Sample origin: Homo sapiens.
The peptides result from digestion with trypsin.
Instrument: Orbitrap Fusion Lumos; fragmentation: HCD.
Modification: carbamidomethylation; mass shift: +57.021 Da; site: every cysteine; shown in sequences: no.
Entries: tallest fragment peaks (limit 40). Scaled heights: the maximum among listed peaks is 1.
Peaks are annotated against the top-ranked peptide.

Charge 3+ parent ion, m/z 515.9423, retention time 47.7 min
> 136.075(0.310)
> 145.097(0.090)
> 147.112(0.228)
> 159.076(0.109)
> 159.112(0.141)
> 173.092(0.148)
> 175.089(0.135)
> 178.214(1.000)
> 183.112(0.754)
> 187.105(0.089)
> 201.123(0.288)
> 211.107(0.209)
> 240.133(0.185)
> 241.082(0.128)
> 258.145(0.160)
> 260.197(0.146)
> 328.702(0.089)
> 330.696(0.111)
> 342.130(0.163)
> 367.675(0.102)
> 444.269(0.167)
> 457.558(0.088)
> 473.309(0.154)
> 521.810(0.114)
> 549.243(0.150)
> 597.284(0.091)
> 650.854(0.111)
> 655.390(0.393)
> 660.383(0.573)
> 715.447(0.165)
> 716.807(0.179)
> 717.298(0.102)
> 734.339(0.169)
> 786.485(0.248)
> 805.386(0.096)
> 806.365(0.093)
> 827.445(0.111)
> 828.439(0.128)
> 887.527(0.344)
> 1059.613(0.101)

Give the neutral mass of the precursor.
1544.805 Da; that is (m/z − 1.00728) times 3.

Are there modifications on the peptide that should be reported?
Yes. Present: a diglycine remnant of ubiquitin on K9.

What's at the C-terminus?
Lysine, symbol K.

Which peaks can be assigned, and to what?
- 147.112: y1
- 260.197: y2
- 473.309: y4
- 715.447: y5
- 786.485: y6
- 887.527: y7
- 444.269: y7++
- 1059.613: y9
- 211.107: b2-H2O
- 201.123: a2

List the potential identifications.
EVEETATAK[GG]NVLK (confident)